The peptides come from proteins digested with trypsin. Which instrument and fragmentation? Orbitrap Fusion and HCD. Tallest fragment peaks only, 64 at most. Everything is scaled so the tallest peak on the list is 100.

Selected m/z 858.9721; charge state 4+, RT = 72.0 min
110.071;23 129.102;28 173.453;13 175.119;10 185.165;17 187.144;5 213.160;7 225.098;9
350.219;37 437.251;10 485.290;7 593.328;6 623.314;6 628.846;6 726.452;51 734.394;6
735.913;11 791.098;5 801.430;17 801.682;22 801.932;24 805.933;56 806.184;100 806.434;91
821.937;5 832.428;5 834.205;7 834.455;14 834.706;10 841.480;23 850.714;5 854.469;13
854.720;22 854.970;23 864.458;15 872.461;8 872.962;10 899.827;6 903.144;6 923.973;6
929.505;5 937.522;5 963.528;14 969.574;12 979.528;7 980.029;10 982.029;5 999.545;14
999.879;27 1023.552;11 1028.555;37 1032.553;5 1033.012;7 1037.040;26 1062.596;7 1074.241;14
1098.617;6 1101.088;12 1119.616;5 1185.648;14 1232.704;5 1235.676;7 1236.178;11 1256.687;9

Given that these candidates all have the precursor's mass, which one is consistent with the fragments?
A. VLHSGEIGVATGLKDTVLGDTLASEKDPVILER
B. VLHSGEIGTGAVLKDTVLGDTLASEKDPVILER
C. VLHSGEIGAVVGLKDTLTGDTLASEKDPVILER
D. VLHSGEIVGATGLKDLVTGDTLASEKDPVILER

C fits best.

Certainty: 99%
Ions assigned:
- y1, 175.119
- y6, 726.452
- y7, 841.480
- y8, 969.574
- y8++, 485.290
- y9, 1098.617
- y10, 1185.648
- y10++, 593.328
- y11, 1256.687
- y11++, 628.846
- y13++, 735.913
- y15++, 821.937
- y16++, 872.461
- y18++, 979.528
- y19++, 1037.040
- y20++, 1101.088
- y20+++, 734.394
- y22+++, 791.098
- y23++, 1235.676
- y26+++, 899.827
- y27+++, 937.522
- y29+++, 999.545
- y30+++, 1028.555
- y31+++, 1074.241
- y31++++, 805.933
- y32++++, 834.205
- b2, 213.160
- b3, 350.219
- b4, 437.251
- b6, 623.314
- b9, 864.458
- b10, 963.528
- b11, 1062.596
- b12, 1119.616
- b13, 1232.704
- b20++, 982.029
- b21++, 1032.553
- b27+++, 903.144
- b21-H2O++, 1023.552
- a2, 185.165
- parent-H2O++++, 854.469
- parent-NH3++++, 854.720
- int(HS), 225.098
- immonium H, 110.071
- y31++++ M+1, 806.184
- y31++++ M+2, 806.434
- y32++++ M+1, 834.455
- y32++++ M+2, 834.706
- parent-NH3++++ M+1, 854.970
- y16++ M+1, 872.962
- y18++ M+1, 980.029
- y29+++ M+1, 999.879
- y23++ M+1, 1236.178